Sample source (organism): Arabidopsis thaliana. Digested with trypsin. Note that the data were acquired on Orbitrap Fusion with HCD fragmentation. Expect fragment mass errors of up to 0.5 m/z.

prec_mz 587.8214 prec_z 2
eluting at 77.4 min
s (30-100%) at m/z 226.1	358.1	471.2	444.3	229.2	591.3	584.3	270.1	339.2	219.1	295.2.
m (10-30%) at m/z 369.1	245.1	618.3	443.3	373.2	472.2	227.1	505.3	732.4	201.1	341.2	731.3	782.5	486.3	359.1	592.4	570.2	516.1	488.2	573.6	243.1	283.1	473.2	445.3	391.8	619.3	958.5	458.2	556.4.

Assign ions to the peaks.
219.1 y2 +IS
444.3 y4 +PQ
591.3 y5 +F
229.2 b2 +LD
358.1 b3 +E
471.2 b4 +I
584.3 b5 +I
731.3 b6 +F
341.2 b3-NH3
443.3 a4
201.1 a2 or y2-H2O
359.1 b3 isotope
445.3 y4 isotope
472.2 b4 isotope
592.4 y5 isotope

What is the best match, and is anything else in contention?
LDEIIFPQIS
Confidence in the match: 99%